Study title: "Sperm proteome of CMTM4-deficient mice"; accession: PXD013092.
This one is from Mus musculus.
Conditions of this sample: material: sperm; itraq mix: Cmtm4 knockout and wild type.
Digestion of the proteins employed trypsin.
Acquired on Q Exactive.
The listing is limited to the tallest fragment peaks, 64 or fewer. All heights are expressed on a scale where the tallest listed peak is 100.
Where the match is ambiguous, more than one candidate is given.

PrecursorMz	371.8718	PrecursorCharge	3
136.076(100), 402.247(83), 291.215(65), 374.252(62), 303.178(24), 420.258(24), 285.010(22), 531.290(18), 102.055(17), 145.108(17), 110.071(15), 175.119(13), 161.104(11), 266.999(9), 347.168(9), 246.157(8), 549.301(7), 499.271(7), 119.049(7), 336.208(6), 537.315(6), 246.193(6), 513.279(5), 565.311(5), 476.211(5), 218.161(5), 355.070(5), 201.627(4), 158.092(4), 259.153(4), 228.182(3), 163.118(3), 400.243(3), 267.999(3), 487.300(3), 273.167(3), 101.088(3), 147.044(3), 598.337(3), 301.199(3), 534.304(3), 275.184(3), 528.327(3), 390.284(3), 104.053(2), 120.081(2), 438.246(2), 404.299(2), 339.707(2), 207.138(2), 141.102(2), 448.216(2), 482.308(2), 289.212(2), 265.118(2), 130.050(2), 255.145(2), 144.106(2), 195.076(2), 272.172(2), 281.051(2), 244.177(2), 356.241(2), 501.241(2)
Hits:
* (itraq4)-TGVYEEK(itraq4) | 95%
PTMs: an iTRAQ 4-plex tag on the N-terminus and an iTRAQ 4-plex tag on K7
Theoretical neutral mass: 1112.5957 Da
Mass error: -1.9 ppm
Intensity explained: 69%
Backbone bonds with an ion: 6 of 6
From protein: Calnexin (Canx, P35564)
Residues: 212-218
Measured neutral mass: 1112.594 Da
Marked peaks:
ion	m/z
immonium E	102.055
immonium Y	136.076
cleaved tag	145.108
y2-18(2+)	201.627
a1	218.161
b1	246.157
a2	275.184
y1	291.215
b2	303.178
a3	374.252
b3	402.247
y2	420.258
y3-18	531.290
a4	537.315
y3	549.301
b4	565.311